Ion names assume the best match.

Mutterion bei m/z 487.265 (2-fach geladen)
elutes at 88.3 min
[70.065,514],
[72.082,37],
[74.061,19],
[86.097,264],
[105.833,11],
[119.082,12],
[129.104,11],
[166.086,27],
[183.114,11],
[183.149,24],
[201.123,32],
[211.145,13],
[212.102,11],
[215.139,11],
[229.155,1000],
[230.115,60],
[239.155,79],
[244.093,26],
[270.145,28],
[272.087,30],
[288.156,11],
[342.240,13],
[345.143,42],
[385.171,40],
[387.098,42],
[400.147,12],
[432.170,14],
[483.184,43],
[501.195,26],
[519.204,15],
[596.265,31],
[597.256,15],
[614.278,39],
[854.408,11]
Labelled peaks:
ion	m/z
y2+	229.155
y3+	342.240
b2+	230.115
b3+	345.143
b4+	432.170
b5+	519.204
y2-H2O+	211.145
b2-H2O+	212.102
b5-H2O+	501.195
b6-H2O+	614.278
a1+	74.061
int. SI-H2O	183.114
int. SI	201.123
int. QD	244.093
int. SSI-H2O	270.145
int. SSI	288.156
imm P	70.065
imm L/I	86.097
Proposed sequence: TQDSSILPL
Chance of being right: 99%
Modified residues: none
Elemental formula: C42H72N10O16
Matched intensity: 83%
Backbone bonds with an ion: 6 of 8
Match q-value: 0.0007
Protein match: Ornithine decarboxylase antizyme 2 (OAZ2, O95190)
Species: Homo sapiens
Residues the ladder does not order: T1-Q2, P8-L9

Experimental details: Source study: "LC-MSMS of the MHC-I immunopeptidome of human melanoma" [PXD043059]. Derived from Homo sapiens. Conditions of this sample: extract: MHC class I immunoprecipitated peptides. Protease: none. MS/MS acquired on orbitrap.